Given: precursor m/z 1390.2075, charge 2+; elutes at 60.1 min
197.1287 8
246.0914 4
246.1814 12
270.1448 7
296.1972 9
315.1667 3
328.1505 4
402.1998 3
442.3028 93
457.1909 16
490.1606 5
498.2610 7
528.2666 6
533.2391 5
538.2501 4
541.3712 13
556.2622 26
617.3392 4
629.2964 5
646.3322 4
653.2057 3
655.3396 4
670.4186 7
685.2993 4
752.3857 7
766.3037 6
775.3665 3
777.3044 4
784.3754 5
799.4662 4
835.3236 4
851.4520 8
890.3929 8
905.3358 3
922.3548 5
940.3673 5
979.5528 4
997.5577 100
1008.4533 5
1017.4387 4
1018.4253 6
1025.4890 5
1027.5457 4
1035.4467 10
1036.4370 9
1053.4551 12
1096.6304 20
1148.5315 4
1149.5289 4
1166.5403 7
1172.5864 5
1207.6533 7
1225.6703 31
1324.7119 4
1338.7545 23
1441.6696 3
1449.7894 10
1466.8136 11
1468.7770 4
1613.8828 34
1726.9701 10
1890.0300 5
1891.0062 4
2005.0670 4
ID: ISSLNMEDYIFQIEVPTEEVPVVK, probability 99%
Monoisotopic mass: 2778.4037 Da
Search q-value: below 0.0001
Peak annotations: y2 (246.1814); y4 (442.3028); y5 (541.3712); y6 (670.4186); y7 (799.4662); y9 (997.5577); y10 (1096.6304); y11 (1225.6703); y12 (1338.7545); y13 (1466.8136); y14 (1613.8828); y15 (1726.9701); y16 (1890.0300); y17 (2005.0670); b7 (775.3665); b8 (890.3929); b9 (1053.4551); b10 (1166.5403); b12 (1441.6696); y9-H2O (979.5528); y11-H2O (1207.6533); y13-NH3 (1449.7894); b3-H2O (270.1448); b5-NH3 (498.2610); b6-NH3 (629.2964); b9-H2O (1035.4467); b9-NH3 (1036.4370); b10-H2O (1148.5315); int VP (197.1287); int NM (246.0914); int VPV (296.1972); int SLN (315.1667); int PTE (328.1505); int SSLN (402.1998); int PTEE (457.1909); int NMED (490.1606); int PTEEV (556.2622); b10-H2O isotope (1149.5289)

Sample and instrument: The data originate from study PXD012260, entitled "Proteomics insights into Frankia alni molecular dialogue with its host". The biological material was derived from Frankia alni ACN14a. Proteins briefly run into SDS-PAGE, excised as a single band, trypsin-digested; peptides analysed by nanoLC-MS/MS on a Q Exactive HF. Sample details: strain: ACN14a. Digested with trypsin.